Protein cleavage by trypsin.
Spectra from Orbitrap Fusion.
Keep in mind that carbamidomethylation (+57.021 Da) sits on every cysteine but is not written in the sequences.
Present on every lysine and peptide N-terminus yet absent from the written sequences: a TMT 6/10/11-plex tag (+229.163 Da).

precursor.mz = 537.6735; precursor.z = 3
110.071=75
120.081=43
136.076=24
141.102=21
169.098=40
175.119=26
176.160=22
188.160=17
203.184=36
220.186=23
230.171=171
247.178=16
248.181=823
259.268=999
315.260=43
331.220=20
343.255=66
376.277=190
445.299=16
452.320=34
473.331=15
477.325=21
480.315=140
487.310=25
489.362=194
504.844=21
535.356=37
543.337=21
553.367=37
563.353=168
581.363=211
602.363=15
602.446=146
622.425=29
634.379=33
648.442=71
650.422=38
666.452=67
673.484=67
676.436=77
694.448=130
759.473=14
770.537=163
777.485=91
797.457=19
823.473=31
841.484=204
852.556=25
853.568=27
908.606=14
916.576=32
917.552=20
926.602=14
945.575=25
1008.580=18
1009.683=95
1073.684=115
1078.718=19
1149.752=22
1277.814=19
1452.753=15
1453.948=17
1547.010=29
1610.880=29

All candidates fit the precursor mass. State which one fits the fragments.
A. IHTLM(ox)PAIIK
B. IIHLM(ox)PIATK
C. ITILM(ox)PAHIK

A: IHTLM(ox)PAIIK.

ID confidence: 99%
Fragment ions: imm. H (110.071); intact tag (230.171); a1 (315.260); b1 (343.255); y1 (376.277); a2 (452.320); b2 (480.315); y2 (489.362); a3 (553.367); b3-18 (563.353); b3 (581.363); y3 (602.446); a4 (666.452); y4 (673.484); b4-18 (676.436); b4 (694.448); y5 (770.537); b5-64 (777.485); b5-18 (823.473); b5 (841.484); b7-64 (945.575)